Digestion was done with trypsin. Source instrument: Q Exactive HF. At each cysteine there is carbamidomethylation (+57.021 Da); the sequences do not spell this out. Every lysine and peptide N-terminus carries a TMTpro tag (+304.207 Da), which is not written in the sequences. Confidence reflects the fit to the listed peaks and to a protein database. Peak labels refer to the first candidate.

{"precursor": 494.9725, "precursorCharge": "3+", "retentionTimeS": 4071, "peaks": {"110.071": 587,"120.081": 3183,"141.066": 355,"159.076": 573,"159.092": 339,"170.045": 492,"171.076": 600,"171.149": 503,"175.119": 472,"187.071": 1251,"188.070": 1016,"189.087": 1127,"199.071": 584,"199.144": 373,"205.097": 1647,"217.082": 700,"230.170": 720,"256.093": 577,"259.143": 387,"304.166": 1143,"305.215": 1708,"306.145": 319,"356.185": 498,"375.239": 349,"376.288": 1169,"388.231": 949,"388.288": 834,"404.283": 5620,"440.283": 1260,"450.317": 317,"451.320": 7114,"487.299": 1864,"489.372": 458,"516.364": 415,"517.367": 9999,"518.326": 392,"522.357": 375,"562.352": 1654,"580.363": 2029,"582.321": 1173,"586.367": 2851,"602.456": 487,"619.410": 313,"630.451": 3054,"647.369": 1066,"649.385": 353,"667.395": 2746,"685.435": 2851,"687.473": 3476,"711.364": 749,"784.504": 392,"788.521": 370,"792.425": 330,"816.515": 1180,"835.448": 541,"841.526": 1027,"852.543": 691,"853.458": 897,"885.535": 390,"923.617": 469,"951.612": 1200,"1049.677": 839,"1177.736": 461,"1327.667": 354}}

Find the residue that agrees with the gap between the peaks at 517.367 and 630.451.
The distance between the peaks is 113.084, which fits the residue mass of leucine or isoleucine (L/I), 113.084.

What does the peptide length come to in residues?
8 residues in total.

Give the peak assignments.
internal-GE-CO 159.076 | internal-GE 187.071 | internal-ES-CO 189.087 | internal-ES-H2O 199.071 | internal-ES 217.082 | tag ion 305.215 | a1 376.288 | b1 404.283 | y1 451.320 | a2 489.372 | b2 517.367 | y2-H2O 562.352 | y2 580.363 | a3 602.456 | b3 630.451 | y3-H2O 649.385 | y3 667.395 | b4 687.473 | a5 788.521 | b5 816.515 | y5-H2O 835.448 | y5 853.458 | b6-H2O 885.535

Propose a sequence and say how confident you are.
VLIGESEK
Confidence: very strong, 99%
Close rivals: n/a

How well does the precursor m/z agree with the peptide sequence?
Compared with the calculated m/z (494.9723), the error amounts to +0.4 ppm.